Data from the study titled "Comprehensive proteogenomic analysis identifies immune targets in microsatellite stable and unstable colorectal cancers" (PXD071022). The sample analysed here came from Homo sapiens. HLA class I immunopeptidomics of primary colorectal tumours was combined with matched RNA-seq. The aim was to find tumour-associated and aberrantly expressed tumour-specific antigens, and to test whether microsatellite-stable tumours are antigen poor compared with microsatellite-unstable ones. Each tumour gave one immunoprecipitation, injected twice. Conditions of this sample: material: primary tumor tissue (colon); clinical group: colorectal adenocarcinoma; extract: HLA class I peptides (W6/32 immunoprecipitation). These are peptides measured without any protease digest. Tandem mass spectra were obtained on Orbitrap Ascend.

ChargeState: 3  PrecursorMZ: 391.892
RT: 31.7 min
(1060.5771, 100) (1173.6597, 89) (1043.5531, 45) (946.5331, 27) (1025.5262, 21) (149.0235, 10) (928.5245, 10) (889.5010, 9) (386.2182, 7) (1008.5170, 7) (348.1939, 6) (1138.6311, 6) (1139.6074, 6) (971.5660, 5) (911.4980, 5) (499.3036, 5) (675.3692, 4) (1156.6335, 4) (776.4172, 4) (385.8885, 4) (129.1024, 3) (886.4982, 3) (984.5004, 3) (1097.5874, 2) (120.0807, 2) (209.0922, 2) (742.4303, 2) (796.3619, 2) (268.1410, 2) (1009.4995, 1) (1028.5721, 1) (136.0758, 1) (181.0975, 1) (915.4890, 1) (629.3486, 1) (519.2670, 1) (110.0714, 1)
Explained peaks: 120.0807 (imm(F)); 268.1410 (b2-NH3); 385.8885 (precursor-H2O^3); 386.2182 (precursor-NH3^3); 499.3036 (y4); 519.2670 (b4); 675.3692 (b5); 742.4303 (y6); 889.5010 (y7); 911.4980 (b7-NH3); 928.5245 (b7); 1028.5721 (y8-NH3); 1173.6597 (precursor)
Hits: {"QRFSRPRNL": 0.99}
Modifications: none | Elemental formula: C50H84N20O13 | Calculated monoisotopic mass: 1172.6527 Da | Share of listed intensity explained: 35% | Source protein: Prenylated Rab acceptor protein 1 (RABAC1, Q9UI14) | Protein's organism: Homo sapiens | Order not fixed by the main ion series: Q1-R2, P6-R7, N8-L9